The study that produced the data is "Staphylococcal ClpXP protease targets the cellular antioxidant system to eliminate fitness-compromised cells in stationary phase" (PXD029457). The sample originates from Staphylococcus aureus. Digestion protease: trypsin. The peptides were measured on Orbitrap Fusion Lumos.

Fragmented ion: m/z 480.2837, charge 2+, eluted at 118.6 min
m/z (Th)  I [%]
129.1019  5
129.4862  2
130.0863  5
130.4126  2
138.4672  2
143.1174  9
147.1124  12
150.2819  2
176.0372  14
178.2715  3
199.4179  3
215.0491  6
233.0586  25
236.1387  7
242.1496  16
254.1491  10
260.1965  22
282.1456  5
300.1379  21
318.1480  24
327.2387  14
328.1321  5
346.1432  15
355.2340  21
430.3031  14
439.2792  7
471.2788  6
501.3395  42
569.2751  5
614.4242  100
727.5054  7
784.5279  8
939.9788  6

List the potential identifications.
(+27.99)-M(+15.99)GIIAGIIK (0.90)

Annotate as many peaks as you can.
129.1019 -> y1-H2O, 130.0863 -> y1-NH3, 147.1124 -> y1, 176.0372 -> b1, 215.0491 -> b2-H2O, 233.0586 -> b2, 242.1496 -> int. IAG, 260.1965 -> y2, 282.1456 -> b3-CH4SO, 318.1480 -> a3, 328.1321 -> b3-H2O, 346.1432 -> b3, 355.2340 -> int. GIIA, 430.3031 -> y4, 471.2788 -> p-H2O 2+, 501.3395 -> y5, 569.2751 -> b6-H2O, 614.4242 -> y6, 727.5054 -> y7, 784.5279 -> y8

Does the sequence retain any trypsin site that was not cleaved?
It has none.